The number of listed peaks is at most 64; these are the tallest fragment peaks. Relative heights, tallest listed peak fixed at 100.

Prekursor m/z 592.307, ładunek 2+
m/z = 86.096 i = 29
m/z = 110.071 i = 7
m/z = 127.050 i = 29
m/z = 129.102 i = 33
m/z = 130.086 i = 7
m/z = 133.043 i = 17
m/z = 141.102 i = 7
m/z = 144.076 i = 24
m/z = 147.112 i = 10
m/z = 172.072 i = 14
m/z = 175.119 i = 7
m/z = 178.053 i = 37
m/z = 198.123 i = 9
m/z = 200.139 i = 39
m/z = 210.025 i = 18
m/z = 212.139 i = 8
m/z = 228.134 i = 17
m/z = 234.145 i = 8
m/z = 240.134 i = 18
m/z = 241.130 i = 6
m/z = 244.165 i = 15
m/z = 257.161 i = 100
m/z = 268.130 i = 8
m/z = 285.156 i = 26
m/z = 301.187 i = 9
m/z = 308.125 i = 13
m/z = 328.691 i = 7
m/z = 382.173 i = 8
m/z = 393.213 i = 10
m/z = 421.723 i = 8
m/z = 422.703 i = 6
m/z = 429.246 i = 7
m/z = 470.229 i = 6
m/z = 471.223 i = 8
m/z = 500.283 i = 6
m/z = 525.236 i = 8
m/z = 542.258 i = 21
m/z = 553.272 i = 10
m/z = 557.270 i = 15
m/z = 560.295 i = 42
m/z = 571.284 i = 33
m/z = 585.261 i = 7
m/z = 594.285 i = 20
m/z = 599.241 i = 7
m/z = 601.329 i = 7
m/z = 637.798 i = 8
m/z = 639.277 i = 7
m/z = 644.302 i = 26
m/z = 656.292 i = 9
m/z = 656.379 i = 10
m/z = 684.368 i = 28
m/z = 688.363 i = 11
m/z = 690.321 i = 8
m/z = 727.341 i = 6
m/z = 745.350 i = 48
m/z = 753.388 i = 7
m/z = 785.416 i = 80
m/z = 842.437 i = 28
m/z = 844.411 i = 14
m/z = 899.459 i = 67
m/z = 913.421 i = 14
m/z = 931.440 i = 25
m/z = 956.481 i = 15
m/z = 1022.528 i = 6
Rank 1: [+57.0215]-NINPSTANAPK - 60%
Peak identities: y1 +K 147.112, y2 +P 244.165, y4 +NA 429.246, y5 +A 500.283, y6 +T 601.329, y7 +S 688.363, y8 +P 785.416, y8(2+) 393.213, y9 +N 899.459, b1 +[+57.0215]-N 172.072, b2 +I 285.156, y1-18 129.102, y1-17 130.086, b2-17 268.130, b3-17 382.173, a1 144.076, a2 257.161, internal-PSTAN 471.223, internal-PSTANA 542.258, imm L/I 86.096

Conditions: Species of origin: Mus musculus. Sample conditions: material: keratinocytes; genotype: Cre-inducible TurboID-MAP3K1 transgenic. Proteins were digested with trypsin. Recorded with HCD fragmentation (instrument: Orbitrap Eclipse).